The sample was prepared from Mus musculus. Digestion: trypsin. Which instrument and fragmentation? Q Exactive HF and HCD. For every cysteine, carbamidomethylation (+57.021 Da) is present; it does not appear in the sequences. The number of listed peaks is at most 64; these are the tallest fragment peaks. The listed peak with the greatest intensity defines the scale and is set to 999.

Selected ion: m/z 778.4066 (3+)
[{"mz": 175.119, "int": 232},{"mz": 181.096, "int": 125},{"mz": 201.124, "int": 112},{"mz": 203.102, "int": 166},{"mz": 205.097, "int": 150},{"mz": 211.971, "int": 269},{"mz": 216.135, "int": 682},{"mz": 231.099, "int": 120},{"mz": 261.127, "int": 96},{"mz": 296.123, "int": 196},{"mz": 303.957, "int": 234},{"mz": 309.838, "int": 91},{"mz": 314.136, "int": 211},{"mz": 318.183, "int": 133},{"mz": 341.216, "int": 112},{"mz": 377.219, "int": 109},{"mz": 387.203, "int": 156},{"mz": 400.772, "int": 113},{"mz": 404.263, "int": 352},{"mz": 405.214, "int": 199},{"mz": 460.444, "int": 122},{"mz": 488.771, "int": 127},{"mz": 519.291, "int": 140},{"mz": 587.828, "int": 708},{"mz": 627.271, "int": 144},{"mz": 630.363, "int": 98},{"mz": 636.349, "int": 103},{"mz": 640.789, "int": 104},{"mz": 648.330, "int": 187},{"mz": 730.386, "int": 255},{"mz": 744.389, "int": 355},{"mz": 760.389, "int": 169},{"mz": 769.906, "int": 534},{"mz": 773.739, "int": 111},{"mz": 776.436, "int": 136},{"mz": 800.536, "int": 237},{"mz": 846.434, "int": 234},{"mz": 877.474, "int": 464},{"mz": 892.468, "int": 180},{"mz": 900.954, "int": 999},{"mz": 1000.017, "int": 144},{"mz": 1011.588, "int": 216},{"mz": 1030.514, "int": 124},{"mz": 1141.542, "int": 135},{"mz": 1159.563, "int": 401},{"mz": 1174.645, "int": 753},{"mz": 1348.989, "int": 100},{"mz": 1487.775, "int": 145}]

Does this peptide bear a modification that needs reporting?
None to report.

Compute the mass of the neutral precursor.
2332.198 Da, which is the difference m/z − 1.00728 multiplied by 3.

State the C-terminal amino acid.
Residue: arginine (R).

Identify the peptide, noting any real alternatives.
#1 FGLSKPSEPSEPTVTKEDKTR 99%

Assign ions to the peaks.
y1 = 175.119; int LS = 201.124; b2 = 205.097; int SK = 216.135; int PSE-H2O = 296.123; int PSE = 314.136; b3 = 318.183; a4 = 377.219; b4-H2O = 387.203; y3 = 404.263; b4 = 405.214; y8++ = 488.771; y4 = 519.291; y10++ = 587.828; b6 = 630.363; y5 = 648.330; y13++ = 744.389; y6 = 776.436; b8 = 846.434; y7 = 877.474; y16++ = 900.954; y18-NH3++ = 1000.017; b10 = 1030.514; b11-H2O = 1141.542; b11 = 1159.563; y10 = 1174.645; y13 = 1487.775